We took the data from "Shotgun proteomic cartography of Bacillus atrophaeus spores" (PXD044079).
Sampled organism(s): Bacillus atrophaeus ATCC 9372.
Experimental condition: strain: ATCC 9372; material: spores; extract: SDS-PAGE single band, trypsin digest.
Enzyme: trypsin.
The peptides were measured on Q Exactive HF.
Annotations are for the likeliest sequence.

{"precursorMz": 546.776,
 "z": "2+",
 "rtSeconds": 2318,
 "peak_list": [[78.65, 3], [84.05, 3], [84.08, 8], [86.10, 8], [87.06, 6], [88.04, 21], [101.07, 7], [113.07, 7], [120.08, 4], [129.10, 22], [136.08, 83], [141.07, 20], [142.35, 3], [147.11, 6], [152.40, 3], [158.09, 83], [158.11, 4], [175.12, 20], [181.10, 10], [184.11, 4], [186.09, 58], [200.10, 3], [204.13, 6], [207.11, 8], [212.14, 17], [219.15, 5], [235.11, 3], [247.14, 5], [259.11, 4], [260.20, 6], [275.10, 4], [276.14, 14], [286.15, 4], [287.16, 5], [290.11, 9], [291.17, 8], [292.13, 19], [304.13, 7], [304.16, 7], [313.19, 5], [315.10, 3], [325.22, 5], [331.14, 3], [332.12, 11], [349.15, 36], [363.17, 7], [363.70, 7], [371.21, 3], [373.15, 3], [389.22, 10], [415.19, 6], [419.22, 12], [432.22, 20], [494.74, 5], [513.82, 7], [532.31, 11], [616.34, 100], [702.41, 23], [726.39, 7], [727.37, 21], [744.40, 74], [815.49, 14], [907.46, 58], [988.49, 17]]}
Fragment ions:
616.34  y(5)
136.08  imm. Y
158.09  a(2)
744.40  y(6)
907.46  y(7)
186.09  b(2)
349.15  b(3)
727.37  y(6)-NH3
432.22  y(3)
175.12  y(1)
292.13  YQ internal
332.12  b(3)-NH3
86.10  imm. L/I
207.11  AY-CO internal
304.16  y(2)
363.17  AYQ internal
363.70  y(6)-H2O++
101.07  imm. Q
726.39  y(6)-H2O
87.06  a(1)
415.19  y(3)-NH3
313.19  QAI internal
286.15  y(2)-H2O
331.14  b(3)-H2O
200.10  QA internal
235.11  AY internal
84.05  imm. E-H2O
Possible peptides: {"NAYQAIQER": "near certain, 99%"}
Molecular formula: C46H73N15O16
Calculated mass: 1091.5360 Da
Backbone bonds with an ion: 6 of 8
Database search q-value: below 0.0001
From protein: ATP synthase gamma chain (atpG, A0ABN3ZGM3)
Neutral mass: 1091.537 Da
Order not fixed by the main ion series: N1-A2, A5-I6